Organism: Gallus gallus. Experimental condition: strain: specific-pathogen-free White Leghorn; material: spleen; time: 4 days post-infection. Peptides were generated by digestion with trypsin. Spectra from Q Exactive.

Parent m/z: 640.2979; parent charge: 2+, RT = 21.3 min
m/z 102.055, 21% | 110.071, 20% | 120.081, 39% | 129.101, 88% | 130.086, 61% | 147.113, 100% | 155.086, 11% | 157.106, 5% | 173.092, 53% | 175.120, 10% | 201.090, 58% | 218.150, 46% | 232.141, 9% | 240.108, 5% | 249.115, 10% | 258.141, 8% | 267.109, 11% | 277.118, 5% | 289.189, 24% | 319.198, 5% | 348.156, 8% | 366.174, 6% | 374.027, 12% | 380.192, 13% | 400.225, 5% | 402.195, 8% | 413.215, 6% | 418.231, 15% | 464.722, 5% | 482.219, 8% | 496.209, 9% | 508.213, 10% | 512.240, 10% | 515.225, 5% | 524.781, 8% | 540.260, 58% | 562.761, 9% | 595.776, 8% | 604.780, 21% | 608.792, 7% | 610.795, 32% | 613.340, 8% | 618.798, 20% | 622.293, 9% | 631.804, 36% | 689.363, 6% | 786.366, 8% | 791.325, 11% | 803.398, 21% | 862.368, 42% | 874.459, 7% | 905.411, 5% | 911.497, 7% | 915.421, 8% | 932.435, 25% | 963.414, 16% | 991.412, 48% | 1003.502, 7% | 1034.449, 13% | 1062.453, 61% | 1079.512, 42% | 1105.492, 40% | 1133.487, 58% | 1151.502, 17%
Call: AEFENRDEAAK (0.99)
Modifications: none
Explained intensity: 73%
Bonds covered: 9 of 10
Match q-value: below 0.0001
Protein: Polyadenylate-binding protein-interacting protein 1 (PAIP1, A0A8V0YQX8)
Taxon: Gallus gallus
Observed mass: 1278.581 Da
Order not shown by the fragments: R6-D7
Fragment matches:
m/z 102.055, 21% imm. E | 110.071, 20% ? | 120.081, 39% imm. F | 129.101, 88% y1-H2O | 130.086, 61% y1-NH3 | 147.113, 100% y1 | 155.086, 11% ? | 157.106, 5% ? | 173.092, 53% a2 | 175.120, 10% ? | 201.090, 58% b2 | 218.150, 46% y2 | 232.141, 9% ? | 240.108, 5% ? | 249.115, 10% ? | 258.141, 8% ? | 267.109, 11% ? | 277.118, 5% int(EF) | 289.189, 24% y3 | 319.198, 5% ? | 348.156, 8% b3 | 366.174, 6% ? | 374.027, 12% ? | 380.192, 13% ? | 400.225, 5% ? | 402.195, 8% ? | 413.215, 6% ? | 418.231, 15% y4 | 464.722, 5% ? | 482.219, 8% ? | 496.209, 9% b8(2+) | 508.213, 10% ? | 512.240, 10% ? | 515.225, 5% int(ENRD) | 524.781, 8% ? | 540.260, 58% y9(2+) | 562.761, 9% ? | 595.776, 8% y10-H2O(2+) | 604.780, 21% y10(2+) | 608.792, 7% ? | 610.795, 32% ? | 613.340, 8% ? | 618.798, 20% ? | 622.293, 9% ? | 631.804, 36% ? | 689.363, 6% y6 | 786.366, 8% ? | 791.325, 11% ? | 803.398, 21% y7 | 862.368, 42% b7 | 874.459, 7% ? | 905.411, 5% ? | 911.497, 7% ? | 915.421, 8% y8-NH3 | 932.435, 25% y8 | 963.414, 16% a8 | 991.412, 48% b8 | 1003.502, 7% ? | 1034.449, 13% a9 | 1062.453, 61% b9 | 1079.512, 42% y9 | 1105.492, 40% a10 | 1133.487, 58% b10 | 1151.502, 17% ?